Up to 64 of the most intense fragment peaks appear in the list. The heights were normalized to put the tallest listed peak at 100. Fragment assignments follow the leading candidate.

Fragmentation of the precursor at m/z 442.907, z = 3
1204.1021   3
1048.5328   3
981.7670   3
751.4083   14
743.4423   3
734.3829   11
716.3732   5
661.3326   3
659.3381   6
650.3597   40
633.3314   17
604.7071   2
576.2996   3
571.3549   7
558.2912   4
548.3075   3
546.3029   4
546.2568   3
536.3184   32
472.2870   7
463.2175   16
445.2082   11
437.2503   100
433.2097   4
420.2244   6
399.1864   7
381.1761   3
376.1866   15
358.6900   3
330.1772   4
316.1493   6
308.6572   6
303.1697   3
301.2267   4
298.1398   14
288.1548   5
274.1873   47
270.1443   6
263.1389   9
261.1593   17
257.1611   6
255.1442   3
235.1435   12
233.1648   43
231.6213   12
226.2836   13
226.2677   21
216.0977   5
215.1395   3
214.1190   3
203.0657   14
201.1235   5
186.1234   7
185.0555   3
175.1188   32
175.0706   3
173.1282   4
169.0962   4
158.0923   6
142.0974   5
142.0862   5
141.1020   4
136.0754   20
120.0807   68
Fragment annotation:
m/z 175.1188: y_1 +R
m/z 274.1873: y_2 +V
m/z 437.2503: y_3 +Y
m/z 536.3184: y_4 +V
m/z 650.3597: y_5 +N
m/z 751.4083: y_6 +T
m/z 261.1593: b_2 +FI
m/z 376.1866: b_3 +D
m/z 463.2175: b_4 +S
m/z 576.2996: b_5 +L
m/z 158.0923: y_1-17
m/z 257.1611: y_2-17
m/z 420.2244: y_3-17
m/z 633.3314: y_5-17
m/z 734.3829: y_6-17
m/z 1048.5328: y_9-18
m/z 445.2082: b_4-18
m/z 558.2912: b_5-18
m/z 659.3381: b_6-18
m/z 233.1648: a_2
m/z 548.3075: a_5
m/z 173.1282: int. SL-28
m/z 175.0706: int. DS-28
m/z 185.0555: int. DS-18
m/z 186.1234: int. NV-28
m/z 201.1235: int. SL
m/z 203.0657: int. DS
m/z 214.1190: int. NV
m/z 215.1395: int. LT
m/z 216.0977: int. TN
m/z 235.1435: int. VY-28
m/z 263.1389: int. VY
m/z 298.1398: int. IDS-18
m/z 316.1493: int. IDS
m/z 120.0807: immonium F
m/z 136.0754: immonium Y
First choice: FIDSLTNVYVR, probability 99%
Molecular formula: C61H95N15O18
Calculated monoisotopic mass: 1325.6980 Da
Matched intensity: 80%
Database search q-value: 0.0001
Species: Chlamydomonas reinhardtii
Measured neutral mass: 1325.699 Da
Residues the ladder does not order: F1-I2

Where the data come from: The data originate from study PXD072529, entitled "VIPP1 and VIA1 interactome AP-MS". Species listed for the study: Synechocystis sp. PCC 6803 and Chlamydomonas reinhardtii. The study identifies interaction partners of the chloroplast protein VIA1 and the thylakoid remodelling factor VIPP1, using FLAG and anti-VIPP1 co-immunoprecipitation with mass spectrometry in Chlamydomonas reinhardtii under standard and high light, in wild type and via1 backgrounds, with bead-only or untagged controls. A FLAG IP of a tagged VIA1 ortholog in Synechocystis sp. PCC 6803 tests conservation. Conditions of this sample: extract: co-immunoprecipitation eluate, in-gel trypsin digest. The digesting enzyme was trypsin. Fragmentation used: HCD.